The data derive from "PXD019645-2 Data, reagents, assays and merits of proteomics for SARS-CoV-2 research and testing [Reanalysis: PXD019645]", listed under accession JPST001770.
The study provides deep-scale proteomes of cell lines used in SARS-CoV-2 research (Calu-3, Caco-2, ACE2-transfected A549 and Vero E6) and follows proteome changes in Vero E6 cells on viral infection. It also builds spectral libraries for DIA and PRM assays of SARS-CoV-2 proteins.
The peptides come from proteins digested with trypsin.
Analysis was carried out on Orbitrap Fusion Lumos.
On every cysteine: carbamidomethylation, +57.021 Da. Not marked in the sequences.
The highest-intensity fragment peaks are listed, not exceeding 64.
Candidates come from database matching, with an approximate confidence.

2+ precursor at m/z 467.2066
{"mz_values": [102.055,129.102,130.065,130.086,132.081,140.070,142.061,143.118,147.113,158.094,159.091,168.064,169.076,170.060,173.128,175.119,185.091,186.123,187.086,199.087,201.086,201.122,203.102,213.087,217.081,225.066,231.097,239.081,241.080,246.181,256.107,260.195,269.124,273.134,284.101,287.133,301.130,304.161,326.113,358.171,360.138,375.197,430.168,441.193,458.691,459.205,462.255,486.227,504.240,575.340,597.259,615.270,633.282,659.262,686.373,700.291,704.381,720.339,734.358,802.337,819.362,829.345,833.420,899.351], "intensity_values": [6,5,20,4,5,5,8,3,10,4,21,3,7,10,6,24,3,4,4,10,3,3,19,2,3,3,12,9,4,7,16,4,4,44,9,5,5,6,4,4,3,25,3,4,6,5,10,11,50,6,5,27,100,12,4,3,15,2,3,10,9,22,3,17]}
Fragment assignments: imm(E) at 102.06; y1-NH3 at 158.09; imm(W) at 159.09; y1 at 175.12; internal EA at 201.09; a2 at 273.13; b2-NH3 at 284.10; y2-NH3 at 287.13; b2 at 301.13; y2 at 304.16; y3-NH3 at 358.17; y3 at 375.20; b3 at 430.17; prec-NH3++ at 458.69; y4-H2O at 486.23; y4 at 504.24; y5-H2O at 615.27; y5 at 633.28; y6-NH3 at 802.34; y6 at 819.36
Ranking: {"NWEEAER": 0.99}
Formula: C39H56N12O15; Theoretical neutral mass: 932.3988 Da; Share of listed intensity explained: 55%; Cleavages seen: 6 of 6; Precursor neutral mass: 932.399 Da; Residues the ladder does not order: none